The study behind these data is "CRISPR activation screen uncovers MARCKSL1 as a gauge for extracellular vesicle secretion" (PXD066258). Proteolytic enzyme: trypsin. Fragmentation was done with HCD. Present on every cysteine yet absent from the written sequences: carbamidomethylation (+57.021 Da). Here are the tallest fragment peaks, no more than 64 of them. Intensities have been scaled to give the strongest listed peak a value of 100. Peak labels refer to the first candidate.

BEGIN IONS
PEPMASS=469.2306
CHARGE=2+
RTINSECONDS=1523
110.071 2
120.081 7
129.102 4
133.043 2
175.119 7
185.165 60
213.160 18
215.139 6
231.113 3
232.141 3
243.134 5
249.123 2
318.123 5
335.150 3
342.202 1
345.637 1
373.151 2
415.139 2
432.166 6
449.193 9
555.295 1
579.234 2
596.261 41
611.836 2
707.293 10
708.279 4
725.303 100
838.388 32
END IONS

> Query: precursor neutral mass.
The neutral mass is 936.447 Da, from (m/z − 1.00728) × 2.

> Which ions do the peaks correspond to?
- 175.119: y1
- 335.150: y2
- 449.193: y3
- 596.261: y4
- 725.303: y5
- 838.388: y6
- 213.160: b2
- 342.202: b3
- 318.123: y2-NH3
- 432.166: y3-NH3
- 579.234: y4-NH3
- 707.293: y5-H2O
- 708.279: y5-NH3
- 185.165: a2
- 215.139: int LE-CO
- 243.134: int LE
- 120.081: immonium F
- 133.043: immonium C(cam)

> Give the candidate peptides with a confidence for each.
VLEFNCR (99%)

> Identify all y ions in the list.
y1, y2, y3, y4, y5 and y6.

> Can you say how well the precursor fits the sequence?
Against the calculated m/z of 469.2316, the error is -2.2 ppm.

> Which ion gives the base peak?
m/z 725.303 is y5: the last 5 residues (EFNCR), charge 1+.

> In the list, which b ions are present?
b2 and b3.